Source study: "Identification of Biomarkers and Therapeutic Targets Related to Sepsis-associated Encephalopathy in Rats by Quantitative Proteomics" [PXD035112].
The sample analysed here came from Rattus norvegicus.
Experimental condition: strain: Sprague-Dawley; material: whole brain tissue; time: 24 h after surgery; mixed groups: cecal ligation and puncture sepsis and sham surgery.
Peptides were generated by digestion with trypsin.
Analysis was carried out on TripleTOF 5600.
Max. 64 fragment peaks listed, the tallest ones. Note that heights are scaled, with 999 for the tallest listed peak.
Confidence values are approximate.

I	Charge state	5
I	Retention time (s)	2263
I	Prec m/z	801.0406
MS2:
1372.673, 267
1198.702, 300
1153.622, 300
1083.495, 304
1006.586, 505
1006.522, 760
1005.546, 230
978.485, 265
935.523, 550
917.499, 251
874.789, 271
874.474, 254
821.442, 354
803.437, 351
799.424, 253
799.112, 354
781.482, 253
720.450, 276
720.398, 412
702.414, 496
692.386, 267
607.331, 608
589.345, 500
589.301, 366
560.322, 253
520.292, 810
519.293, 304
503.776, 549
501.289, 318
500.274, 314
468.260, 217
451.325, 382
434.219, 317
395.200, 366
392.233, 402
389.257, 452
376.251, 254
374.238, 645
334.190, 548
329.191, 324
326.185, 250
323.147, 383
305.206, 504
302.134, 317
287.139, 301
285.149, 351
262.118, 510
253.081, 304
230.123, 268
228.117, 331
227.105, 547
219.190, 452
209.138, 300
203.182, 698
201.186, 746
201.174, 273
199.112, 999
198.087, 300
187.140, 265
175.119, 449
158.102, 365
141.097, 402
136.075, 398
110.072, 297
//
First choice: [iTRAQ8plex]-SQSLTNAFNLPEPAPPRPSLSQDEVK[iTRAQ8plex]AETIR, probability 0.90
Modifications: an iTRAQ 8-plex tag on the N-terminus and an iTRAQ 8-plex tag on K26 | Molecular formula: C161[13C]14H286N48[15N]2O56 | Calculated mass: 4000.1479 Da | Precursor mass error: +4.7 ppm | Intensity explained: 19% | Cleavages seen: 8 of 30 | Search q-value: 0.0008 | Source protein: Synapsin-1 (Syn1, P09951) | Measured neutral mass: 4000.167 Da
What each peak is: y7+++ (374.238), b3 (607.331), b6 (935.523), b4-H2O (702.414), y3 (389.257), y1 (175.119), y19+++ (799.112), y4-H2O (500.274), b8 (1153.622), y21+++ (874.474), b6-H2O (917.499)